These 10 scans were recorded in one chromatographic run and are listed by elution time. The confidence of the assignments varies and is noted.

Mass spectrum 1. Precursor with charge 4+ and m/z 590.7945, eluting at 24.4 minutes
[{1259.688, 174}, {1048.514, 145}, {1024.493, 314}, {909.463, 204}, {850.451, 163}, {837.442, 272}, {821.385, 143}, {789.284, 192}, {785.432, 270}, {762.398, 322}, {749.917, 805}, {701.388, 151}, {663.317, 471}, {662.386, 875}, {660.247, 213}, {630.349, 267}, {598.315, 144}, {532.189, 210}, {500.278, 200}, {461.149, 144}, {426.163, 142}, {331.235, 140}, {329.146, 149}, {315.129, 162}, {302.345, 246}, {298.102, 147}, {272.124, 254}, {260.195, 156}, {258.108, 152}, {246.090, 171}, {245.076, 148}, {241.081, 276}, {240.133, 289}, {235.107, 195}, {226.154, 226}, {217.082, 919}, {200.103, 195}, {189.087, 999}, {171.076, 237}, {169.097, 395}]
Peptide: SEEDAQEAPAAPKKEDPYAALK picked at isotope +2 [0.99]
Modifications: none; Backbone bonds with an ion: 11 of 21
Labelled peaks: 169.097 -> int(AP), 189.087 -> a2, 200.103 -> int(AQ), 217.082 -> b2, 226.154 -> int(PK), 235.107 -> int(YA), 240.133 -> int(APA), 245.076 -> int(ED), 258.108 -> int(QE), 260.195 -> y2, 315.129 -> int(DAQ), 329.146 -> int(AQE), 331.235 -> y3, 461.149 -> b4, 500.278 -> y14(3+), 532.189 -> b5, 598.315 -> int(PKKED), 630.349 -> y11(2+), 660.247 -> b6, 662.386 -> y6, 701.388 -> y13(2+), 749.917 -> y14(2+), 785.432 -> y15(2+), 789.284 -> b7, 1259.688 -> y11

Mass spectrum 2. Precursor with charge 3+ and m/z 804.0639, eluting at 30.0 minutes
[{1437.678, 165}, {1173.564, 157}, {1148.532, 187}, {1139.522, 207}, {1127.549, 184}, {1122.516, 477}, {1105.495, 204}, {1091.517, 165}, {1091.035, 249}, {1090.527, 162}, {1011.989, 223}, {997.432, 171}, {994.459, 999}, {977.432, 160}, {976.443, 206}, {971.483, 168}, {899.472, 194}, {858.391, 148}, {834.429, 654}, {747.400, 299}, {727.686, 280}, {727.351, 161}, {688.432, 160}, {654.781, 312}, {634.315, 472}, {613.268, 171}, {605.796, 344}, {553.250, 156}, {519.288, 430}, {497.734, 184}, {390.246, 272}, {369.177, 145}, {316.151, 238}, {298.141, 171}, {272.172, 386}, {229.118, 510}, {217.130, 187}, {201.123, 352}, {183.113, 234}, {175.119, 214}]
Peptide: LDSANNDKITTLQC(+57.02)SLDESRK picked at isotope +2 [0.98]
Modifications: carbamidomethylation on C14; Backbone bonds with an ion: 12 of 20
Labelled peaks: 201.123 -> a2, 229.118 -> b2, 298.141 -> b3-H2O, 316.151 -> b3, 369.177 -> b4-H2O, 390.246 -> y3, 497.734 -> y8(2+), 519.288 -> y4, 553.250 -> y9-NH3(2+), 634.315 -> y5, 747.400 -> y6, 834.429 -> y7, 858.391 -> b8, 971.483 -> b9, 976.443 -> y8-H2O, 977.432 -> y8-NH3, 994.459 -> y8, 1090.527 -> y19(2+), 1091.035 -> y19(2+) isotope, 1105.495 -> y9-NH3, 1122.516 -> y9, 1139.522 -> y20-NH3(2+), 1173.564 -> b11, 1437.678 -> y12

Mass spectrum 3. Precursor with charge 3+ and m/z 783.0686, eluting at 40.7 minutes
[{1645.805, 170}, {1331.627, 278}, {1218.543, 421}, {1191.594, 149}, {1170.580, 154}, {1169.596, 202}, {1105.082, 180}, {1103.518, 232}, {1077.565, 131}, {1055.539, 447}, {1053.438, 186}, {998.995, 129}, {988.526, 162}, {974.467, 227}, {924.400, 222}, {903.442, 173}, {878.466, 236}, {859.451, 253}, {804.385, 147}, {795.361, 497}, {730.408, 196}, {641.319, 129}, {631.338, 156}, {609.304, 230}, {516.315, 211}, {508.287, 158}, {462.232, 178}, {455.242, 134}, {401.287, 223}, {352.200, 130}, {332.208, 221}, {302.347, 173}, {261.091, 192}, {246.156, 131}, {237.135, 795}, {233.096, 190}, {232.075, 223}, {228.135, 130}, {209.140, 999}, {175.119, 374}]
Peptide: HVLTHIGEKLDEDEVDDLLR picked at isotope +1 [0.99]
Modifications: none; Backbone bonds with an ion: 14 of 19; From protein: Calmodulin/ calcium-binding protein/ EF-Hand superfamily protein (QR46_4440, A0A132NND3); Position in protein: 112-131
Labelled peaks: 175.119 -> y1, 209.140 -> a2, 237.135 -> b2, 332.208 -> b3-H2O, 352.200 -> int(LTH), 401.287 -> y3, 508.287 -> b9(2+), 516.315 -> y4, 631.338 -> y5, 730.408 -> y6, 859.451 -> y7, 974.467 -> y8, 998.995 -> y17(2+), 1055.539 -> y18(2+), 1103.518 -> y9, 1105.082 -> y19(2+), 1218.543 -> y10, 1331.627 -> y11, 1645.805 -> y14

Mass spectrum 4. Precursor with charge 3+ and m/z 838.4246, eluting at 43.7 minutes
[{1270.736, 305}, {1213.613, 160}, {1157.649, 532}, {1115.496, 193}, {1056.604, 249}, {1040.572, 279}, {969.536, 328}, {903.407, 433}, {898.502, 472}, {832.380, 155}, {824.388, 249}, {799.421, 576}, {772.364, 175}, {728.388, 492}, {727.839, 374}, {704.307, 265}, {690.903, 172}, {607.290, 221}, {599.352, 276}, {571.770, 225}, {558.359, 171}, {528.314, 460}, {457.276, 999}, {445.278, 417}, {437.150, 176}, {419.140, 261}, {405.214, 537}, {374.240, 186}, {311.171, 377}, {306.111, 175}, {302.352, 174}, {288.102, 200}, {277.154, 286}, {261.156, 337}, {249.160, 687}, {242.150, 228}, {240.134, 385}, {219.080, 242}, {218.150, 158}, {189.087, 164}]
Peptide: M(+15.99)ASMPAVGAAPAAASTAAAVAEAAPAAAK picked at isotope +1 [0.99]
Modifications: oxidation on M1; Backbone bonds with an ion: 15 of 28
Labelled peaks: 189.087 -> int(ST), 218.150 -> y2, 219.080 -> b2, 240.134 -> int(AAP), 242.150 -> int(AAV), 288.102 -> b3-H2O, 306.111 -> b3, 311.171 -> int(AAPA), 419.140 -> b4-H2O, 437.150 -> b4, 457.276 -> y5, 528.314 -> y6, 599.352 -> y7, 704.307 -> b7, 728.388 -> y8, 799.421 -> y9, 832.380 -> b9, 898.502 -> y10, 903.407 -> b10, 969.536 -> y11, 1040.572 -> y12

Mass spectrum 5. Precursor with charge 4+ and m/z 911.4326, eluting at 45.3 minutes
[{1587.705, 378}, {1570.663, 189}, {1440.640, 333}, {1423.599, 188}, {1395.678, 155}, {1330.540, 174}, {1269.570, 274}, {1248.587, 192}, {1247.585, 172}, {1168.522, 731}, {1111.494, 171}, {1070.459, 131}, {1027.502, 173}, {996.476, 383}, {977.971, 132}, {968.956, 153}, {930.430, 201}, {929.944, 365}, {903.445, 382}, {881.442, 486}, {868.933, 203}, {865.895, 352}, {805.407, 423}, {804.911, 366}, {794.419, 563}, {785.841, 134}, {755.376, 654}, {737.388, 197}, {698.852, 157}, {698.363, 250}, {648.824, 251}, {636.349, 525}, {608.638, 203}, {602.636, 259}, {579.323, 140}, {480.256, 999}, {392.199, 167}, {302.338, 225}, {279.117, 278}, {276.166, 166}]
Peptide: TLNKLDHNMGTAVNVQSMVFGNTGDDSGTGVGFTR picked at isotope +2 [0.98]
Modifications: none; Backbone bonds with an ion: 20 of 34; From protein: Pyruvate, phosphate dikinase (QR46_0698, A0A132NZX6); Position in protein: 231-265
Labelled peaks: 276.166 -> y2, 480.256 -> y4, 579.323 -> y5, 608.638 -> b17(3+), 636.349 -> y6, 648.824 -> b12(2+), 698.363 -> b13(2+), 737.388 -> y7, 755.376 -> b14(2+), 785.841 -> y16-NH3(2+), 794.419 -> y8, 804.911 -> b15(2+), 805.407 -> b7-NH3, 868.933 -> b16(2+), 881.442 -> y9, 903.445 -> b17-H2O(2+), 968.956 -> b18-H2O(2+), 977.971 -> b18(2+), 996.476 -> y10, 1027.502 -> b19(2+), 1111.494 -> y11, 1168.522 -> y12, 1269.570 -> y13, 1395.678 -> b13, 1423.599 -> y15-NH3, 1440.640 -> y15, 1570.663 -> y16-NH3, 1587.705 -> y16

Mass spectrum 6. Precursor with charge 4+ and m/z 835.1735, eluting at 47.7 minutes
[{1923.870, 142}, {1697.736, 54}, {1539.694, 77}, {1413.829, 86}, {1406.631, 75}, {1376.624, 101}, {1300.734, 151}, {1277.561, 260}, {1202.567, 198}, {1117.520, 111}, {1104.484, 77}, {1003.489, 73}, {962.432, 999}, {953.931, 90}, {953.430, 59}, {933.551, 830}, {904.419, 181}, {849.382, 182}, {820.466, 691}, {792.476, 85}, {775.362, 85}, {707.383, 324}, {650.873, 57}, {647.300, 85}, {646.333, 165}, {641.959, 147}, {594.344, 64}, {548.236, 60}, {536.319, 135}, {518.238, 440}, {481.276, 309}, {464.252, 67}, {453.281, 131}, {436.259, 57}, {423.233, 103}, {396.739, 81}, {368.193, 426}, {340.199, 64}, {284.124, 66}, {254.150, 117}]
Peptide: ATLHIGNILPVGNIPEGTYVC(+57.02)NVEEKPMDR picked at isotope +1 [0.99]
Modifications: carbamidomethylation on C21; Backbone bonds with an ion: 16 of 29
Labelled peaks: 254.150 -> int(PVG), 284.124 -> int(PEG), 368.193 -> int(PVGN), 423.233 -> b4, 481.276 -> int(PVGNI), 518.238 -> y4, 536.319 -> b5, 548.236 -> int(PEGTY), 641.959 -> y16(3+), 646.333 -> y5, 647.300 -> int(PEGTYV), 650.873 -> b13(2+), 707.383 -> b7, 792.476 -> a8, 820.466 -> b8, 849.382 -> y14(2+), 904.419 -> y7, 933.551 -> b9, 953.430 -> y16-H2O(2+), 953.931 -> y16-H2O(2+) isotope, 962.432 -> y16(2+), 1003.489 -> y8, 1117.520 -> y9, 1202.567 -> y21(2+), 1277.561 -> y10, 1300.734 -> b13, 1376.624 -> y11, 1413.829 -> b14, 1539.694 -> y12, 1923.870 -> y16

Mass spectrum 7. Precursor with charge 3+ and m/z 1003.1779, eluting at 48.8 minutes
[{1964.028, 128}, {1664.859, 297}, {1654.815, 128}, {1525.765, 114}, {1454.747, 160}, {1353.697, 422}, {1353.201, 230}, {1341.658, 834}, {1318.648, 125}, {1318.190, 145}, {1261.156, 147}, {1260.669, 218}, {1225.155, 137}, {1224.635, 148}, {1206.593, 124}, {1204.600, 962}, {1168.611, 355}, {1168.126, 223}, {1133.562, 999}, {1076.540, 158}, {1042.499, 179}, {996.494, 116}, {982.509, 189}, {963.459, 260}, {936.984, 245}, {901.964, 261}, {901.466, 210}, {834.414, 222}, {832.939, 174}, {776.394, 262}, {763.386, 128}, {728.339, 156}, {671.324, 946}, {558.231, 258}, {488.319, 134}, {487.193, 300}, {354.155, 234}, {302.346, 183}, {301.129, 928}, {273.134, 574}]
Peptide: HYADALGGKEPIVEAIHAGLEC(+57.02)GEIISR picked at isotope +2 [0.99]
Modifications: carbamidomethylation on C22; Backbone bonds with an ion: 15 of 27
Labelled peaks: 273.134 -> a2, 301.129 -> b2, 354.155 -> b3-H2O, 487.193 -> b4, 488.319 -> y4, 558.231 -> b5, 728.339 -> b7, 763.386 -> y14(2+), 776.394 -> b15(2+), 832.939 -> b16(2+), 834.414 -> y7, 901.466 -> b17(2+), 901.964 -> b17(2+) isotope, 936.984 -> b18(2+), 963.459 -> y8, 982.509 -> y18(2+), 1042.499 -> b10, 1076.540 -> y9, 1133.562 -> y10, 1204.600 -> y11, 1341.658 -> y12, 1353.201 -> y26(2+), 1353.697 -> y26(2+) isotope, 1454.747 -> y13, 1525.765 -> y14, 1654.815 -> y15, 1664.859 -> b16, 1964.028 -> y18

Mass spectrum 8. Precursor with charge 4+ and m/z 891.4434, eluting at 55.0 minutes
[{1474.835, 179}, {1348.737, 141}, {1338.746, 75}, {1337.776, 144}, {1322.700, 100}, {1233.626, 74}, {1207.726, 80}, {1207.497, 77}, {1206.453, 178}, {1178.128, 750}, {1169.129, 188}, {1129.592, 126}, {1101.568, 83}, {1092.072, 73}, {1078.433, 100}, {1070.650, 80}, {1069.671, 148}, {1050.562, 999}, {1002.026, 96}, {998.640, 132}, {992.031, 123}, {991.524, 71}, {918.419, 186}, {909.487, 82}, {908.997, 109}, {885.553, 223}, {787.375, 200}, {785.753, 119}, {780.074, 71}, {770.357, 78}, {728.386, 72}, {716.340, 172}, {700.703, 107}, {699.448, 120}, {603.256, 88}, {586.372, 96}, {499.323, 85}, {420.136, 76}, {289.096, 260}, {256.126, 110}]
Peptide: ANKEC(+57.02)IAMC(+57.02)QPGTPWENVHMHALSVILQGLR picked at isotope +2 [0.95]
Modifications: carbamidomethylation on C5 and carbamidomethylation on C9; Backbone bonds with an ion: 17 of 30
Labelled peaks: 289.096 -> int(C(+57.02)Q), 420.136 -> int(MC(+57.02)Q), 586.372 -> y5, 603.256 -> b5, 699.448 -> y6, 700.703 -> y18(3+), 716.340 -> b6, 770.357 -> b7-NH3, 785.753 -> y21(3+), 787.375 -> b7, 885.553 -> y8, 908.997 -> y16(2+), 918.419 -> b8, 998.640 -> y9, 1002.026 -> y17(2+), 1050.562 -> y18(2+), 1069.671 -> y10, 1078.433 -> b9, 1092.072 -> y19-H2O(2+), 1129.592 -> y20(2+), 1169.129 -> y21-H2O(2+), 1178.128 -> y21(2+), 1233.626 -> y22-NH3(2+), 1337.776 -> y12, 1474.835 -> y13

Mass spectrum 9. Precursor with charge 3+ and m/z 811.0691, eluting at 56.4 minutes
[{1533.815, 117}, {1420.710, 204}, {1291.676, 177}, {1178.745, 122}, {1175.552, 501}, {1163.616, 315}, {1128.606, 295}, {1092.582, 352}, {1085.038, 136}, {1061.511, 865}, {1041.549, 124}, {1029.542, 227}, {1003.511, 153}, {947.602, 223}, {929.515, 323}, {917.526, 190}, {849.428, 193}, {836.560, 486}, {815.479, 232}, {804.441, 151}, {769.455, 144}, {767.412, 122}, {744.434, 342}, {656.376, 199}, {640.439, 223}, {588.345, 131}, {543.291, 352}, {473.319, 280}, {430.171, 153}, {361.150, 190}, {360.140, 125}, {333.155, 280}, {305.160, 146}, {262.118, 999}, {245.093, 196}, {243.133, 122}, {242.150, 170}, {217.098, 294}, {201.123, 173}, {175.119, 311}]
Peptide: FNYTEELLEQAYNAGVDLGKR picked at isotope +1 [0.99]
Modifications: none; Backbone bonds with an ion: 13 of 20
Labelled peaks: 175.119 -> y1, 243.133 -> int(EL), 245.093 -> b2-NH3, 262.118 -> b2, 360.140 -> int(TEE), 473.319 -> y4, 588.345 -> y5, 744.434 -> y7, 767.412 -> y14(2+), 815.479 -> y8, 929.515 -> y9, 1003.511 -> y18(2+), 1085.038 -> y19(2+), 1092.582 -> y10, 1163.616 -> y11, 1291.676 -> y12, 1420.710 -> y13, 1533.815 -> y14

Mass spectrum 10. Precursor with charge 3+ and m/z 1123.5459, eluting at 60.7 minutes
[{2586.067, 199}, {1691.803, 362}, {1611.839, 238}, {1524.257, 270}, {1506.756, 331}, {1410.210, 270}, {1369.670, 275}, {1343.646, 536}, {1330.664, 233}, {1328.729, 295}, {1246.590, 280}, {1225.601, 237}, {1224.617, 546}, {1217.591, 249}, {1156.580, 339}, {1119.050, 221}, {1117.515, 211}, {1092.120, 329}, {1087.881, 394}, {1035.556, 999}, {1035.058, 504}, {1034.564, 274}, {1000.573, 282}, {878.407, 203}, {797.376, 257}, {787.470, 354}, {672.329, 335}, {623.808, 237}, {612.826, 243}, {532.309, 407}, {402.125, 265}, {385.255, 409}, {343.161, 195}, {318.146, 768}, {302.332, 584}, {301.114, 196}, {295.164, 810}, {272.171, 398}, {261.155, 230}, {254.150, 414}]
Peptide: M(+15.99)AVQDFFFQPHYN(+0.98)NPWNTLNVAAISAINK picked at isotope +1 [0.40]; M(+15.99)AVQDFFFQPHYNN(+0.98)PWNTLNVAAISAINK picked at isotope +1 [0.30]; M(+15.99)AVQDFFFQ(+0.98)PHYNNPWNTLNVAAISAINK picked at isotope +1 [0.10]; M(+15.99)AVQDFFFQPHYNNPWN(+0.98)TLNVAAISAINK picked at isotope +1 [0.05]
Labelled peaks (best match): 254.150 -> b3-CH4SO, 261.155 -> y2, 318.146 -> b3, 532.309 -> y5, 787.470 -> y8, 1000.573 -> y10, 1117.515 -> prec-NH3(3+), 1328.729 -> y13, 1330.664 -> y23(2+)

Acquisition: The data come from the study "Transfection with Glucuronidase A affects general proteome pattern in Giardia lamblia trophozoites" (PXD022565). The biological material was derived from Giardia duodenalis assemblage B. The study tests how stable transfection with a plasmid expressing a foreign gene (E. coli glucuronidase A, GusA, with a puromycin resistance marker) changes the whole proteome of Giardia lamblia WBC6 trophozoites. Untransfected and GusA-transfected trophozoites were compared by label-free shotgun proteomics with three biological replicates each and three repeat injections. Conditions of this sample: strain: WBC6; material: trophozoites; genotype: wild type (untransfected); medium: modified TYI-S-33. Protein digestion was performed with trypsin. MS2 spectra: HCD, acquired on Q Exactive HF.